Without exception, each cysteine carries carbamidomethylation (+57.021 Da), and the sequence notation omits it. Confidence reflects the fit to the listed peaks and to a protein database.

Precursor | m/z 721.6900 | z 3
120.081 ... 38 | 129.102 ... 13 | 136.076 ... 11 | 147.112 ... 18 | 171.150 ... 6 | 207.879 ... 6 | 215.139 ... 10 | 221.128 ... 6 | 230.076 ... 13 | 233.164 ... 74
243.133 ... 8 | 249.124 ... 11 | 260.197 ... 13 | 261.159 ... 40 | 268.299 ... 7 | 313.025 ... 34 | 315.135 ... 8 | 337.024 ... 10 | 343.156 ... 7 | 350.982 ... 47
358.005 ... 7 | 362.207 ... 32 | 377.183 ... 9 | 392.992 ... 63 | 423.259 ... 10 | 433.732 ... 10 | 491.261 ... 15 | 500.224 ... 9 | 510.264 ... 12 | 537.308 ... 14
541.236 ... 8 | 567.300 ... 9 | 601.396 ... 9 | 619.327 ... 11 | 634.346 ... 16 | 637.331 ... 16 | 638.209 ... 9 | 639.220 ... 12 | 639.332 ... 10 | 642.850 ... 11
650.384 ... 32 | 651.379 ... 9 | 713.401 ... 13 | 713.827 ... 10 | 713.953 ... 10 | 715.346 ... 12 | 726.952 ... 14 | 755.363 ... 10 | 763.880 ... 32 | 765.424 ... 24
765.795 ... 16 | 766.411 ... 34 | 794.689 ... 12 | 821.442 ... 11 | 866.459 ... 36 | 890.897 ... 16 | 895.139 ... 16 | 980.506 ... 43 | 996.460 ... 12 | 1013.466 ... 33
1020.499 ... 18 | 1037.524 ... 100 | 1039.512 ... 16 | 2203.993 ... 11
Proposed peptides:
1) LFTFQFN[Deamidated]NLGNTDINYIK, probability 0.45
2) LFTFQFNN[Deamidated]LGNTDINYIK, probability 0.45
From protein: Ubiquitin carboxyl-terminal hydrolase 15 (USP15, Q9Y4E8) | Protein's organism: Homo sapiens | Precursor neutral mass: 2162.048 Da
Fragment assignments (top candidate):
120.081: imm(F)
129.102: y(1)-H2O+
136.076: imm(Y)
147.112: y(1)+
221.128: internal FT-CO
230.076: internal N[Deamidated]N
233.164: a(2)+
249.124: internal FT
260.197: y(2)+
261.159: b(2)+
362.207: b(3)+
377.183: internal TFQ
423.259: y(3)+
433.732: y(7)++
491.261: b(4)-H2O+
510.264: y(9)-H2O++
537.308: y(4)+
567.300: y(10)-NH3++
619.327: b(5)-H2O+
637.331: b(5)+
650.384: y(5)+
755.363: y(13)-NH3++
763.880: y(13)++
765.424: y(6)+
866.459: y(7)+
980.506: y(8)+
996.460: b(8)-NH3+
1013.466: b(8)+
1020.499: y(9)-NH3+
1037.524: y(9)+

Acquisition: Species of origin: Homo sapiens. Digestion: trypsin. Fragmentation: HCD.